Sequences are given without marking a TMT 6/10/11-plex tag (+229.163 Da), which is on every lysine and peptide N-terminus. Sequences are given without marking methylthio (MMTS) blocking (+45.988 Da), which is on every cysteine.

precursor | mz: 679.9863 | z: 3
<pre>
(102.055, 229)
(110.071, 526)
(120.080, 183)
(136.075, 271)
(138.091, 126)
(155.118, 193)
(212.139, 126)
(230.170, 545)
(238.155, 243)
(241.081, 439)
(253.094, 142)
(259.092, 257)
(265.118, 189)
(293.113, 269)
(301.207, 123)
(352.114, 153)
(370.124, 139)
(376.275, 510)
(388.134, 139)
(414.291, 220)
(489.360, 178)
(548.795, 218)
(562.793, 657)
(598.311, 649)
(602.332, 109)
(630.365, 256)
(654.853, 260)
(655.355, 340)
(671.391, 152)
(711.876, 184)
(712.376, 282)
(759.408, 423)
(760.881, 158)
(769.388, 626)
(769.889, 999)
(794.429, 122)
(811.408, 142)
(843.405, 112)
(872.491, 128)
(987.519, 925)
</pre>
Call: AISEELDHALNDM(+15.99)TSM(+15.99) 90%
Mods: oxidation on M13 and oxidation on M16 | Molecular formula: C80[13C]4H137N20[15N]O33S2 | Theoretical neutral mass: 2036.9234 Da | Precursor error: +6.7 ppm | Matched intensity: 70% | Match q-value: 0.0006 | From protein: Tropomyosin 1, alpha (Tpm1, Q8BSH3) | Protein's organism: Mus musculus | Measured neutral mass: 2036.937 Da | Residues the ladder does not order: S3-E4, M13-M16
Annotation:
mz,ion
102.055,immonium E
110.071,immonium H
230.170,whole tag
241.081,EE-H2O internal
253.094,DH internal
259.092,EE internal
301.207,b1
414.291,b2
562.793,b8^2
598.311,b9^2
630.365,b4
654.853,b10^2
655.355,b10^2 iso1
711.876,b11^2
712.376,b11^2 iso1
759.408,b5
760.881,b12-NH3^2
769.388,b12^2
769.889,b12^2 iso1
872.491,b6
987.519,b7

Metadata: Sample origin: Mus musculus. Sample details: strain: C57BL/6J; material: quadriceps muscle; extract: TiO2 phosphopeptide enrichment (acetyl-lysine flow-through); sex: male; mixed groups: young, aged, aged + Corylin, pooled reference. Cleaved with trypsin. The spectra were recorded on Orbitrap Fusion Lumos.